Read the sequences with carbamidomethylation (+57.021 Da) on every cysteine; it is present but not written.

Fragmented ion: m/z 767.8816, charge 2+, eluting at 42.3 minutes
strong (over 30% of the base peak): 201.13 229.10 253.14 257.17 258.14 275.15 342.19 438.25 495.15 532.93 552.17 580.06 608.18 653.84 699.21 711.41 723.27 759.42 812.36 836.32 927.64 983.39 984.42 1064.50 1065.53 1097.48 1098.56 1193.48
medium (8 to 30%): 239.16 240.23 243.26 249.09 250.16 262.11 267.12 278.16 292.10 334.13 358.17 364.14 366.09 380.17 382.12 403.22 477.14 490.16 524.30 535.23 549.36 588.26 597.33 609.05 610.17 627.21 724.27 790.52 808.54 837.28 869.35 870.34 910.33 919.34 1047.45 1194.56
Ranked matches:
* IDIEHDLFNYQK (99%)
Molecular formula: C70H103N17O22; Theoretical neutral mass: 1533.7464 Da; Mass error: +1.5 ppm; Backbone bonds with an ion: 10 of 11; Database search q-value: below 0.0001; Protein: 3-oxo-glucose-6-phosphate:glutamate aminotransferase (ntdA, O07566); Taxon: Bacillus subtilis; Measured neutral mass: 1533.749 Da
Peak labels: 275.15 [y2]; 438.25 [y3]; 552.17 [y4]; 699.21 [y5]; 812.36 [y6]; 1064.50 [y8]; 532.93 [y8++]; 1193.48 [y9]; 597.33 [y9++]; 653.84 [y10++]; 711.41 [y11++]; 229.10 [b2]; 342.19 [b3]; 608.18 [b5]; 723.27 [b6]; 836.32 [b7]; 983.39 [b8]; 1097.48 [b9]; 549.36 [b9++]; 257.17 [y2-H2O]; 535.23 [y4-NH3]; 910.33 [y7-NH3]; 1047.45 [y8-NH3]; 201.13 [a2]; 609.05 [b5 13C]; 724.27 [b6 13C]; 837.28 [b7 13C]; 984.42 [b8 13C]; 1065.53 [y8 13C]; 1098.56 [b9 13C]; 1194.56 [y9 13C]

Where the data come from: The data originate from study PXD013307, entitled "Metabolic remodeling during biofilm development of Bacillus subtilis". The sample was prepared from Bacillus subtilis subsp. subtilis NCIB 3610 = ATCC 6051 = DSM 10. Experimental condition: strain: NCIB 3610; material: pellicle biofilm cells; time: 28 h. The peptides result from digestion with trypsin. Fragmentation by HCD. The fragment scans are low resolution (about ±0.5 m/z).